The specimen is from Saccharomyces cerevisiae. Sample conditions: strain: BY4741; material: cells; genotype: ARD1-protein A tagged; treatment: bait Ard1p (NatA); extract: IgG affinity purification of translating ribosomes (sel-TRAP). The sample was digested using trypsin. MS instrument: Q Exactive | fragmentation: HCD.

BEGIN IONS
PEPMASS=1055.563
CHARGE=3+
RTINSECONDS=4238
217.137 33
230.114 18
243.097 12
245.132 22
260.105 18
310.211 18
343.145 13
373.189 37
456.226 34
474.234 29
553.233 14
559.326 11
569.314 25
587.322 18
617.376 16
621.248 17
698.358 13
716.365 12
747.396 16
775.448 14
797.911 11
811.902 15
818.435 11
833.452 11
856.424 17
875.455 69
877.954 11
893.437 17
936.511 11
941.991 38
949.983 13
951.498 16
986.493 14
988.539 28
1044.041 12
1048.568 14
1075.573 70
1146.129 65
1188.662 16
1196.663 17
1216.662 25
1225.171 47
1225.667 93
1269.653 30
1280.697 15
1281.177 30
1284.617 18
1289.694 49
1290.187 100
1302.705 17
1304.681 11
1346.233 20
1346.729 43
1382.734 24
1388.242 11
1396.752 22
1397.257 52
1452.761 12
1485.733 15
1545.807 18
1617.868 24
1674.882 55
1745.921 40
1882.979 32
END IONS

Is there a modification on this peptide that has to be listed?
No modifications to list.

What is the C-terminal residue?
R, that is, arginine.

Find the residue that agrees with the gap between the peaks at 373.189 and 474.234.
The interval measures 101.045 and matches threonine (T), residue mass 101.048.

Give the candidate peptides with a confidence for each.
LMQTLEGTPVLVHAGPFANISIGASSVIADR, secure, 99%

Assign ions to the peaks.
y7 (747.396), y8 (818.435), y9 (875.455), y10 (988.539), y11 (1075.573), y12 (1188.662), y13 (1302.705), y16 (1617.868), y17 (1674.882), y18 (1745.921), y19 (1882.979), y19++ (941.991), y23++ (1146.129), y24++ (1196.663), y25++ (1225.171), y26++ (1289.694), y28++ (1396.752), b2 (245.132), b3 (373.189), b4 (474.234), b5 (587.322), b6 (716.365), b27++ (1346.233), y25-NH3++ (1216.662), y26-H2O++ (1280.697), y26-NH3++ (1281.177), y28-NH3++ (1388.242), b4-H2O (456.226), b5-H2O (569.314), b6-H2O (698.358), b8-H2O (856.424), a2 (217.137), a5 (559.326), int QT (230.114), int MQ (260.105), int PVL (310.211), int PVLVHA (617.376), y25++ 13C (1225.667), y26++ 13C (1290.187), b27++ 13C (1346.729), y28++ 13C (1397.257)

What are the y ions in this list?
y7, y8, y9, y10, y11, y12, y13, y16, y17, y18, y19, y23, y24, y25, y26 and y28.

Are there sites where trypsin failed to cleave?
None were missed.